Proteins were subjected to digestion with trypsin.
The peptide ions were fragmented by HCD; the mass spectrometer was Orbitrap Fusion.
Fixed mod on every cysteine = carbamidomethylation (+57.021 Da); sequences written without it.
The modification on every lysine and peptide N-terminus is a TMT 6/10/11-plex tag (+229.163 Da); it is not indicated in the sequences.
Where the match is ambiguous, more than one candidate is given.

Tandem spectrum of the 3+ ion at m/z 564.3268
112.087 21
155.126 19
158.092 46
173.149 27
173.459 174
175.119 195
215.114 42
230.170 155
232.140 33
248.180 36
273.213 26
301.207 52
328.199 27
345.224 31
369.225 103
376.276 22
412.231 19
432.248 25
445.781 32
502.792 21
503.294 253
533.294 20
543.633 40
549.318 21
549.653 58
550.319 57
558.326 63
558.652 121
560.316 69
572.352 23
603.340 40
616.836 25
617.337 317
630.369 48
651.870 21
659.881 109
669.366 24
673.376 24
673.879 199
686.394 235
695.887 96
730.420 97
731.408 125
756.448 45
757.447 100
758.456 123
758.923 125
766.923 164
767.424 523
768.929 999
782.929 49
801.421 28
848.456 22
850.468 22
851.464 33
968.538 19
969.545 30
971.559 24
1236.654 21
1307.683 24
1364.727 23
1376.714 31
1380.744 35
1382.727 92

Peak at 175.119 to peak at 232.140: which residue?
The spacing of 57.021 matches glycine (G), whose residue mass is 57.021.

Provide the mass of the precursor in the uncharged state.
Result 1689.959 Da; calc: (m/z − 1.00728) × 3.

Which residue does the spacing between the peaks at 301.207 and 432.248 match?
The match is methionine (M): gap 131.041, residue mass 131.040.

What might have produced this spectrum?
AMTKDNNLLGR
Estimated probability: 0.99
Runners-up: none found

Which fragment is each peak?
112.09,immonium R-NH3
158.09,y1-NH3
175.12,y1
215.11,y2-NH3
230.17,intact tag
232.14,y2
273.21,a1
301.21,b1
328.20,y3-NH3
345.22,y3
432.25,b2
445.78,b4 2+
503.29,b5 2+
533.29,b3
558.33,p-H2O 3+
558.65,p-NH3 3+
560.32,b6 2+
572.35,y5
617.34,b7 2+
630.37,y9 2+
669.37,y6-NH3
673.88,b8 2+
686.39,y6
695.89,y10 2+
730.42,b9 2+
801.42,y7